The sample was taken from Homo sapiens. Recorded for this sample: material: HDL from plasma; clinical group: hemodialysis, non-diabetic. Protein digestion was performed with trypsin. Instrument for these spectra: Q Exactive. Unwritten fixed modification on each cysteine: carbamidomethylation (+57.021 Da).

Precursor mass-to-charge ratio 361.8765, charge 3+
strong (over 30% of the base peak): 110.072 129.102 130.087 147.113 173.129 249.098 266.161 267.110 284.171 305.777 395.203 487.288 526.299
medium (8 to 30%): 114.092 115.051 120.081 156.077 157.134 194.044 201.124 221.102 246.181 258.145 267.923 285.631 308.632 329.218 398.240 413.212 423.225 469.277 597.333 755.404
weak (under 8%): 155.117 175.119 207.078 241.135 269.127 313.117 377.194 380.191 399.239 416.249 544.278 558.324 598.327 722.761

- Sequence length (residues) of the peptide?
  Residue count: 10.

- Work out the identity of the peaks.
  y1 at 147.113, y2 at 284.171, y3 at 413.212, y4 at 526.299, y5 at 597.333, y7 at 755.404, b3 at 329.218, b4 at 416.249, b5 at 487.288, b6 at 558.324, y1-H2O at 129.102, y1-NH3 at 130.087, y2-H2O at 266.161, y3-H2O at 395.203, b4-H2O at 398.240, b5-H2O at 469.277, SI-CO internal at 173.129, SI internal at 201.124, EH-H2O internal at 249.098, EH internal at 267.110, LEH internal at 380.191, immonium H at 110.072

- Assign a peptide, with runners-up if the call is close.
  {"KSISAALEHK": 0.99}